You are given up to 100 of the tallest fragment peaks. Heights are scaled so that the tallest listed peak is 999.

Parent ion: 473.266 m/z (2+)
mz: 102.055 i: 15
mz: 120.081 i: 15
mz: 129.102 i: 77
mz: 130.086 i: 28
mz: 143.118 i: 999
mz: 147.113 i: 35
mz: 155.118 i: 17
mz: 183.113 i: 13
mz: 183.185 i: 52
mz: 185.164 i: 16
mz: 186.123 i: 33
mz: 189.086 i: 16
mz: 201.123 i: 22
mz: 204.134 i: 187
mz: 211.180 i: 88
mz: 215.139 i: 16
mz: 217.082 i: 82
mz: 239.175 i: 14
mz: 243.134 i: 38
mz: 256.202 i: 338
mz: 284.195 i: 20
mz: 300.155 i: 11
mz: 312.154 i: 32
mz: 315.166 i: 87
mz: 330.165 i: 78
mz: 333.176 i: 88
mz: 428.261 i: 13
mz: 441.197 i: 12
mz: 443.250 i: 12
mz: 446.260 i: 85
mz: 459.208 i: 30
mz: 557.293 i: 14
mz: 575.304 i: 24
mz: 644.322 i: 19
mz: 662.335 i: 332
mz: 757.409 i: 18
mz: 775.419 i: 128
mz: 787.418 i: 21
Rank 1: [Carbamidomethyl]-LLSELEGK (good, 90%)
Chemical formula: C41H72N10O15; Bond coverage: 7 of 7; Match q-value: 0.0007; Species: Chlorella vulgaris
Annotation:
  102.055 immonium E
  129.102 y1-H2O
  130.086 y1-NH3
  143.118 a1
  147.113 y1
  183.113 internal LS-H2O
  186.123 y2-H2O
  189.086 internal SE-CO
  201.123 internal LS
  204.134 y2
  215.139 internal EL-CO
  217.082 internal SE
  243.134 internal EL
  256.202 a2
  284.195 b2
  300.155 internal LEG
  312.154 internal LSE-H2O
  315.166 y3-H2O
  330.165 internal LSE
  333.176 y3
  443.250 internal LSEL
  446.260 y4
  459.208 internal SELE
  557.293 y5-H2O
  575.304 y5
  644.322 y6-H2O
  662.335 y6
  757.409 y7-H2O
  775.419 y7

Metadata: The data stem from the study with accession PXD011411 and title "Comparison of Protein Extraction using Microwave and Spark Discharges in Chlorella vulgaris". Species sampled: Chlorella vulgaris. The study compares protein extraction from the green alga Chlorella vulgaris by classical microwave treatment and by a self-developed spark discharge (plasma), and looks at protein modifications to judge which method is gentler. Proteins were recovered from the supernatant and the pellet, processed either directly after treatment or after 2 h incubation on ice. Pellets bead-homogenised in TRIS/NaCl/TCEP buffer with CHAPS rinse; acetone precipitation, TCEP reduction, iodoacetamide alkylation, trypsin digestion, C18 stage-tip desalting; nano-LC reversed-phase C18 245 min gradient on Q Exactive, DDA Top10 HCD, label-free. Conditions of this sample: material: whole cells; treatment: spark discharge; extract: pellet; time: directly processed. Cleavage enzyme: trypsin. How were the spectra acquired? On Q Exactive, using HCD.